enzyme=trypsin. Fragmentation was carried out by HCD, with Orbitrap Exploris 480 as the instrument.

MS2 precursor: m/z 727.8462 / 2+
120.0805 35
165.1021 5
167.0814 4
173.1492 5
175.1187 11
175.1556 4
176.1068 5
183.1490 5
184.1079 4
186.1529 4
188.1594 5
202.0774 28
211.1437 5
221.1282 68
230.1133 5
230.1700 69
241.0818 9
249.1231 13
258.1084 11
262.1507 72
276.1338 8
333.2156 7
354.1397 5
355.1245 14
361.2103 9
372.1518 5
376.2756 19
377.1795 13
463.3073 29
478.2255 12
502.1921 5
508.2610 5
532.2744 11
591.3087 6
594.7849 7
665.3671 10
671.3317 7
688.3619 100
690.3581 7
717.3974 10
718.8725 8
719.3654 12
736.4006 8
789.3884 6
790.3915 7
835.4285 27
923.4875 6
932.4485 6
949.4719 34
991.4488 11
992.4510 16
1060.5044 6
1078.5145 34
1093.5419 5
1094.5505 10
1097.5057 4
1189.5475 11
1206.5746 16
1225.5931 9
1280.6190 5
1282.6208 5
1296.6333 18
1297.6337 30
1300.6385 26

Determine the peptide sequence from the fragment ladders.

The precursor has m/z 727.8462 and charge 2+, which gives a neutral mass of 1453.678 Da.

y series | from C-terminus | start H2O + H+ (19.018):
y1 175.1187: +156.1009 = R
y2 262.1507: +87.0320 = S
y4 478.2255: +216.0748 = a gap consistent with D + T, or E + S
y5 591.3087: +113.0832 = L/I
y6 688.3619: +97.0532 = P
y7 835.4285: +147.0666 = F
y8 949.4719: +114.0434 = N
y10 1206.5746: +257.1027 = a gap consistent with A + W, or C(+57.02) + P, or E + Q
Last y ion to MH+: 248.11 = a gap consistent with F + T

b ladder, starting at 1.007 for a proton, read from the N-terminus:
b2 249.1231: +248.1158 = a gap consistent with F + T
b3 377.1795: +128.0564 = Q
b(n) 1078.5145: +701.3350 = a gap of unknown composition
Last b -> MH+ - H2O (whole peptide): 358.16 = a gap of unknown composition

Given the precursor mass, the b ion at 377.1795 and the y ion at 949.4719 break bonds that are 129.04 apart: E
Given the precursor mass, the b ion at 1078.5145 and the y ion at 478.2255 break bonds that are 101.05 apart: T
Given the precursor mass, the b ion at 1078.5145 and the y ion at 262.1507 break bonds that are 115.03 apart: D

Combined: <gap 248.1158>QENFPLTDSR. These steps give only the mass of each gap. L = Leu or Ile.

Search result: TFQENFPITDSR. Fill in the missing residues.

248.1158 Da is TF, whose residues add up to 248.116.
The peptide's calculated mass is 1453.684 Da.

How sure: firm
Fragment annotation:
mz,ion
120.0805,imm. F
175.1187,y(1)
183.1490,internal PI-28
211.1437,internal PI
221.1282,a(2)
230.1133,internal QE-28
249.1231,b(2)
258.1084,internal QE
262.1507,y(2)
276.1338,internal FQ
354.1397,internal QEN-18
372.1518,internal QEN
377.1795,b(3)
478.2255,y(4)
591.3087,y(5)
594.7849,y(10)-18^2
671.3317,y(6)-17
688.3619,y(6)
835.4285,y(7)
932.4485,y(8)-17
949.4719,y(8)
1060.5044,b(9)-18
1078.5145,b(9)
1189.5475,y(10)-17
1206.5746,y(10)